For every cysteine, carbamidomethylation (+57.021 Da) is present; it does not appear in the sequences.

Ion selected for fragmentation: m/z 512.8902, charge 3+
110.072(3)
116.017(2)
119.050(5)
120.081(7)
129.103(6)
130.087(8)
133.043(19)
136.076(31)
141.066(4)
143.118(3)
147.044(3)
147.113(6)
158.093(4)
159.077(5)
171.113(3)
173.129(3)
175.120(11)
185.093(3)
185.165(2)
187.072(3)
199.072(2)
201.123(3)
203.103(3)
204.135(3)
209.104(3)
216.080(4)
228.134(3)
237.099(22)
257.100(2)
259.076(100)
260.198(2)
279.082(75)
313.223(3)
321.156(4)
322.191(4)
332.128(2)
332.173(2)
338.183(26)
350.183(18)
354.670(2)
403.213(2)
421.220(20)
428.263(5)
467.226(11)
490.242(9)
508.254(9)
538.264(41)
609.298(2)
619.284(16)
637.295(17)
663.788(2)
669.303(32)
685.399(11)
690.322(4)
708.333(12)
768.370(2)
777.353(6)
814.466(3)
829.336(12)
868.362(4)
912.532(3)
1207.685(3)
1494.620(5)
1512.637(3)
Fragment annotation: 175.120 y1 +R, 338.183 y2 +Y, 467.226 y3 +E, 538.264 y4 +A, 669.303 y5 +M, 829.336 y6 +C, 237.099 b2 +[+27.9949]-AH, 350.183 b3 +I, 421.220 b4 +A, 508.254 b5 +S, 637.295 b6 +E, 708.333 b7 +A, 354.670 b7 2+, 868.362 b8 +C, 158.093 y1-NH3, 321.156 y2-NH3, 332.173 b3-H2O, 403.213 b4-H2O, 490.242 b5-H2O, 619.284 b6-H2O, 690.322 b7-H2O, 209.104 a2, 322.191 a3, 609.298 a6, 141.066 internal AS-H2O, 159.077 internal AS, 332.128 internal MAE, 110.072 H immonium, 133.043 C(cam) immonium, 136.076 Y immonium
Sequence: [+27.9949]-AHIASEACMAEYR (0.90)
Calculated mass: 1535.6497 Da | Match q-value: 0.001 | From protein: Biotin carboxylase (SMACR_09567, A0A8S8ZG96) | Position in protein: 581-593 | Species: Sordaria macrospora

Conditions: The sample derives from Sordaria macrospora. Sample details: material: mycelium; medium: Sordaria Westergaard's medium with 50 nM biotin and 40 mg/L arginine; time: 4 days growth; treatment: biotin boost 10 µM, 30 min; extract: biotin affinity purification (Strep-Tactin). The digestion used trypsin. The instrument used was Q Exactive HF. Note that fragments of known charge are reported as if singly charged.